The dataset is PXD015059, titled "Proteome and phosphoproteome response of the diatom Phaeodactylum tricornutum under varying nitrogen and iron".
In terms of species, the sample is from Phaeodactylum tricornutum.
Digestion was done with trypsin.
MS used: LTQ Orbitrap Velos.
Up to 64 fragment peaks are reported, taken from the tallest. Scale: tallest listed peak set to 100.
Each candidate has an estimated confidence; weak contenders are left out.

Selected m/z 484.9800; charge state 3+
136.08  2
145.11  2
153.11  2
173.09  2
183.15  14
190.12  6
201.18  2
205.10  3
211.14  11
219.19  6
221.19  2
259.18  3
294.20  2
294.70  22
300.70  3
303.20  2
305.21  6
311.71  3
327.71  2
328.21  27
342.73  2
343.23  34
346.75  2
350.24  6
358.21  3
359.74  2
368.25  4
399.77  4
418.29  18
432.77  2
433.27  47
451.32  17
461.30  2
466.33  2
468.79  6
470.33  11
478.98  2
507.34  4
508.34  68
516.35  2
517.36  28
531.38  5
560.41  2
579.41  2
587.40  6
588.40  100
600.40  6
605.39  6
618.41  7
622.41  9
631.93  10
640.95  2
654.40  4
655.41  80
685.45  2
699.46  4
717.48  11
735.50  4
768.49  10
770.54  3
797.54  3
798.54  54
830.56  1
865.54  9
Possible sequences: {"(itraq8)-LVAPIFGK(itraq8)": "fairly high, 90%"}
Modified residues: an iTRAQ 8-plex tag on the N-terminus and an iTRAQ 8-plex tag on K8 | Formula: C56[13C]14H117N15[15N]2O15 | Calculated mass: 1451.9325 Da | Precursor mass error: -9.9 ppm | Matched intensity: 70% | Backbone bonds with an ion: 7 of 7 | Species: Phaeodactylum tricornutum | Order not fixed by the main ion series: none
Matched peaks: internal PI-CO 183.15 | internal FG 205.10 | internal PI 211.14 | cleaved tag 305.21 | y3^2+ 328.21 | internal PIF 358.21 | b1 418.29 | y5^2+ 433.27 | y1 451.32 | y6^2+ 468.79 | y2 508.34 | b2 517.36 | a3 560.41 | b3 588.40 | y3 655.41 | b4 685.45 | y4 768.49 | a5 770.54 | b5 798.54 | y5 865.54